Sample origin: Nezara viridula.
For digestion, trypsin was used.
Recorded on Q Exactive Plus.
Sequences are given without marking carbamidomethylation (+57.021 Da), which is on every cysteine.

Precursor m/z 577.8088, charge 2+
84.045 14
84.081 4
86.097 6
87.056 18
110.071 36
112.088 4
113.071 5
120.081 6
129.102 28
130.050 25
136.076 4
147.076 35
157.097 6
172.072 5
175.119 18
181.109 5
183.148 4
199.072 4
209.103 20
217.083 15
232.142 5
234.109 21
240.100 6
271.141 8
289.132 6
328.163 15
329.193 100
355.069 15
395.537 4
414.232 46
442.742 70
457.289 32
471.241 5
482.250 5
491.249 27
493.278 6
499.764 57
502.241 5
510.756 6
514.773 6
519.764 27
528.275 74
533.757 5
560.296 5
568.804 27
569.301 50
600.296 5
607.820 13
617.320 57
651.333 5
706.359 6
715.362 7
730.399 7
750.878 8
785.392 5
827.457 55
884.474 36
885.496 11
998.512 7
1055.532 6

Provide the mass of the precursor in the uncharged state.
1153.603 Da, found by subtracting 1.00728 from the m/z and multiplying the difference by 2.

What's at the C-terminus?
Residue: arginine (R).

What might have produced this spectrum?
- VGNGPICKPGR (very high)

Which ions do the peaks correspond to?
84.081: Imm-K-NH3
86.097: Imm-L/I
87.056: Imm-N
112.088: Imm-R-NH3
129.102: a2
157.097: b2
172.072: GN internal
175.119: y1
232.142: y2
271.141: b3
289.132: CK internal
328.163: b4
329.193: y3
414.232: y7++
442.742: y8++
457.289: y4
491.249: y9-NH3++
499.764: y9++
519.764: y10-NH3++
528.275: y10++
568.804: precursor-H2O++
569.301: precursor-NH3++
600.296: y5-NH3
617.320: y5
730.399: y6
827.457: y7
884.474: y8

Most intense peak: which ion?
m/z 329.193 corresponds to y3, i.e. the last 3 residues (PGR), charge 1+.

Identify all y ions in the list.
y1, y2, y3, y4, y5, y6, y7, y8, y9 and y10.